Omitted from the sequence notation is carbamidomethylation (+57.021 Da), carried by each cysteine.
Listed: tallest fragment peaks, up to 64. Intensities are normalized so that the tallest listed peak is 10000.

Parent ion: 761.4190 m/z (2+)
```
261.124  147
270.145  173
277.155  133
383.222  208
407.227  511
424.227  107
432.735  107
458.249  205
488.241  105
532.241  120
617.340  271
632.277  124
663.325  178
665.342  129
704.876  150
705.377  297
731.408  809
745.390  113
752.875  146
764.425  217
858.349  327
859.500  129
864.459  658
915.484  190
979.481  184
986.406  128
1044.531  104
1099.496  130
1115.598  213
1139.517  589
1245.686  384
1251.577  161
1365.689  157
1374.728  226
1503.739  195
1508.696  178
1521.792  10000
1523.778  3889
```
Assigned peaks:
y(3)	407.227
y(6)	731.408
y(7)	859.500
y(11)	1245.686
y(12)++	704.876
b(2)	277.155
b(6)	663.325
b(10)	1115.598
y(5)-NH3	617.340
b(5)-H2O	532.241
Sequence: IYADSLKPNIPYK (0.90)
Mods: none; Formula: C72H112N16O20; Share of listed intensity explained: 13%; Cleavages seen: 5 of 12; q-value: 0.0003; From protein: Afadin (Afdn, Q9QZQ1); Species: Mus musculus; Precursor neutral mass: 1520.823 Da; Order not shown by the fragments: A3-L6, P8-I10, P11-K13

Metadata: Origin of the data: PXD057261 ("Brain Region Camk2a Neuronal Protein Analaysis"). Derived from Mus musculus. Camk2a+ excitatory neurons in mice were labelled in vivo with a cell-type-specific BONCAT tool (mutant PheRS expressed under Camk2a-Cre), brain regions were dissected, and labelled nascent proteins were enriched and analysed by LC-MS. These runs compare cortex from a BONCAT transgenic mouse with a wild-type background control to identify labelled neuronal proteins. Experimental condition: extract: BONCAT-labelled protein enrichment (DBCO beads). Proteins were subjected to digestion with trypsin. Source instrument: timsTOF Pro.